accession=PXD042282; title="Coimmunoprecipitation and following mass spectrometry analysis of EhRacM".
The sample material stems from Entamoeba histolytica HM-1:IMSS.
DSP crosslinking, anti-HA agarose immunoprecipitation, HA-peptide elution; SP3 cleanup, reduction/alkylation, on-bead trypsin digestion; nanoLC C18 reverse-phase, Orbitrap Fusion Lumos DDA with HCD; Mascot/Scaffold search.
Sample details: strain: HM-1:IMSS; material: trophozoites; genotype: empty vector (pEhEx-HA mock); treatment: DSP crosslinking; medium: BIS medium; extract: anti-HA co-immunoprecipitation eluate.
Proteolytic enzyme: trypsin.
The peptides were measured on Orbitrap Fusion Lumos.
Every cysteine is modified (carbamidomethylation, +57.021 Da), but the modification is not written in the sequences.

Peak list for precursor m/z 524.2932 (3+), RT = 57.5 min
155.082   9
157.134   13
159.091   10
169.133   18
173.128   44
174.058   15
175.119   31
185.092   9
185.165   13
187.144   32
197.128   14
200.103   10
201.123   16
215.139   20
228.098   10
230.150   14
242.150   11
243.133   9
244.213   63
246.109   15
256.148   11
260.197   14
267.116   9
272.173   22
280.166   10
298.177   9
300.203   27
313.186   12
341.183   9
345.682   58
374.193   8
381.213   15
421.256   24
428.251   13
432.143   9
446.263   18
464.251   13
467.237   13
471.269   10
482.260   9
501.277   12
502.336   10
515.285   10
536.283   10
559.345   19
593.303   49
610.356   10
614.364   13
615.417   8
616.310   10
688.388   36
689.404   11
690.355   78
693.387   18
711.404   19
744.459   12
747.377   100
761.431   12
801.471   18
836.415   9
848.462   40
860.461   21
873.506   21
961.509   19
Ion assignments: 175.119: y_1 | 421.256: y_3 | 536.283: y_4 | 593.303: y_5 | 690.355: y_6 | 345.682: y_6 2+ | 747.377: y_7 | 374.193: y_7 2+ | 860.461: y_8 | 961.509: y_9 | 230.150: b_2 | 256.148: b_5 2+ | 610.356: b_6 | 711.404: b_7 | 693.387: b_7-H2O | 280.166: int(PVT-H2O) | 298.177: int(PVT) | 313.186: int(KPS) | 381.213: int(PSPV) | 482.260: int(PSPVT)
Candidate: TKPSPVTLGPGDFVR [high, 99%]
Calculated monoisotopic mass: 1569.8515 Da
Mass error: +4.0 ppm
Share of listed intensity explained: 42%
Backbone bonds with an ion: 10 of 14